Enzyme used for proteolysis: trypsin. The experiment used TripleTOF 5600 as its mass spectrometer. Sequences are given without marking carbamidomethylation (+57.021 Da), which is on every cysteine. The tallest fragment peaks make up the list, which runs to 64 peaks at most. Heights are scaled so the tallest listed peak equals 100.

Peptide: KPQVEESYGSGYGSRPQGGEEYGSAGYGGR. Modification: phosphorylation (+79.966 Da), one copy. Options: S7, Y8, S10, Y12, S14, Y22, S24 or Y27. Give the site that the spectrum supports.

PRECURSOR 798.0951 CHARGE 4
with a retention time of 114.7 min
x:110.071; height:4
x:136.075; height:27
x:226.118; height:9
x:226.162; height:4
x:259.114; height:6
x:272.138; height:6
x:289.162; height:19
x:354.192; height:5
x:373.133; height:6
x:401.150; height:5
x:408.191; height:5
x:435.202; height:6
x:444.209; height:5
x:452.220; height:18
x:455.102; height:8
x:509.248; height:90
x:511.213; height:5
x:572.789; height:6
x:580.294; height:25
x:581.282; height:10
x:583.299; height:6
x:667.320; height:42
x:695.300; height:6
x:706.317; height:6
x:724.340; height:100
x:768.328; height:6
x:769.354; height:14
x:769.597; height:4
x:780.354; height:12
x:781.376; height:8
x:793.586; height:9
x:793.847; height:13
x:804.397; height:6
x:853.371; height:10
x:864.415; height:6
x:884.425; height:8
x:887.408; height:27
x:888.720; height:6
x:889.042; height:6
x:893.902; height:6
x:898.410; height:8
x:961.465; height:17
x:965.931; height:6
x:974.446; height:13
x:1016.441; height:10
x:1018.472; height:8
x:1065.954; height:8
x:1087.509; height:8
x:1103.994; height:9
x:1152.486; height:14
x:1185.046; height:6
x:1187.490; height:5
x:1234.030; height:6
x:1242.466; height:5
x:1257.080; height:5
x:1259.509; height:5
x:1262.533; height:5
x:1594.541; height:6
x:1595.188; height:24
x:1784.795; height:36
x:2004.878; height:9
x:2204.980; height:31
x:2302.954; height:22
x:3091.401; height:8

Evidence: b8 at 961.465 and b9 at 1018.472. Fits S10. Does not fit Y8. S10 fits y19 2+ at 974.446 and y20 at 2004.878; the alternative, Y12, fails to. b8 at 961.465 and b9 at 1018.472: consistent with S10, not with S7. The position is S10, as in KPQVEESYGS[+79.9663]GYGSRPQGGEEYGSAGYGGR.

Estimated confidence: probable
Other possibilities: KPQVEESYGSGYGS[+79.9663]RPQGGEEYGSAGYGGR (outside chance)
Ions assigned (first sequence): imm. Y (136.075), int PQ (226.118), y3-NH3 (272.138), y3 (289.162), y4-NH3 (435.202), y9 2+ (444.209), y4 (452.220), y5 (509.248), y6 (580.294), y7 (667.320), y8-H2O (706.317), y8 (724.340), b21 3+ (768.328), b7-NH3 (781.376), prec-H2O 4+ (793.586), prec-NH3 4+ (793.847), b15 2+ (853.371), y9 (887.408), b8 (961.465), b17 2+ (965.931), y19 2+ (974.446), y10 (1016.441), b9 (1018.472), y22-H3PO4 2+ (1065.954), b10-H3PO4 (1087.509), y23-H2O 2+ (1187.490), y13 (1259.509), prec 2+ (1595.188), y18 (1784.795), y20 (2004.878), b21-H3PO4 (2204.980), b21 (2302.954)